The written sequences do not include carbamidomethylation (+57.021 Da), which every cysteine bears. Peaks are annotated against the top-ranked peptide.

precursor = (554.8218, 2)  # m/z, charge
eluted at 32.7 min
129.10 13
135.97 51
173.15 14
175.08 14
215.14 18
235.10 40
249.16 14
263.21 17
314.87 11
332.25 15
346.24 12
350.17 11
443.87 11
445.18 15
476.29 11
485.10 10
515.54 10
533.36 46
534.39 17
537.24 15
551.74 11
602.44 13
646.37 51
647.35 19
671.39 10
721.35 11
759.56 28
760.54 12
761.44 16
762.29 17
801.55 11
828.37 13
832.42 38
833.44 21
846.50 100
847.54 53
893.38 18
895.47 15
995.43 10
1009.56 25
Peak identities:
mz,ion
129.10,y1-H2O
135.97,immonium Y
235.10,a2
263.21,b2
314.87,y7-H2O(2+)
332.25,y3
350.17,b3
445.18,b4-H2O
476.29,y5
533.36,y6
534.39,y6+i
646.37,y7
647.35,y7+i
759.56,y8
760.54,y8+i
846.50,y9
847.54,y9+i
1009.56,y10
Peptide: VYSLIGSGGKK [99%]
Modifications: none | Theoretical neutral mass: 1107.6288 Da | Matched intensity: 62% | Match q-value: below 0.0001 | Measured neutral mass: 1107.629 Da

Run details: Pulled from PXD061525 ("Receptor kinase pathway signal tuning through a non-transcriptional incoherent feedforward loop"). Sample origin: Arabidopsis thaliana. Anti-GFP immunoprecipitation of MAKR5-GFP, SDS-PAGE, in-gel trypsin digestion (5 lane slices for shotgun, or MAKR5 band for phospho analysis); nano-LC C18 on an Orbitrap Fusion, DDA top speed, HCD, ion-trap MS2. Sample conditions: treatment: CLE45 peptide; material: roots; dose: 20 nM; time: 3 h treatment; extract: anti-GFP immunoprecipitate, gel lane 15-250 kDa. The protease here was trypsin. MS used: Orbitrap Fusion. Expect fragment mass errors of up to 0.5 m/z.